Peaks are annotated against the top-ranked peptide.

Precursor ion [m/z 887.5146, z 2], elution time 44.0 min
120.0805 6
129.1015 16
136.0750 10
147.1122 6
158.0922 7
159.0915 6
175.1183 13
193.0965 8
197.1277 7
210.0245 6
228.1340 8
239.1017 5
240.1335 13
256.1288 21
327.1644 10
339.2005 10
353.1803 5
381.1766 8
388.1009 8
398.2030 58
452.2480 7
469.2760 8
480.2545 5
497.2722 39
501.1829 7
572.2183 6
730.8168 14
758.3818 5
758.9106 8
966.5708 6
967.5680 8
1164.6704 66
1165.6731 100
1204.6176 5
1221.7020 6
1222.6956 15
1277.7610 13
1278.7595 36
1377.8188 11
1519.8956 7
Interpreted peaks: 175.1183 is y(1) +R; 966.5708 is y(9); 1164.6704 is y(11) +PT; 1277.7610 is y(12) +L; 256.1288 is b(2) +[Carbamidomethyl]-TP; 327.1644 is b(3) +A; 398.2030 is b(4) +A; 497.2722 is b(5) +V; 158.0922 is y(1)-NH3; 228.1340 is a(2); 469.2760 is a(5); 240.1335 is int(PAA); 339.2005 is int(QPI)
Assignment: [Carbamidomethyl]-TPAAVLPTPVAVSQPIR [long shot]

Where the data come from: Source species: Mus musculus. The digest was prepared with trypsin. These are HCD spectra acquired on Orbitrap Eclipse.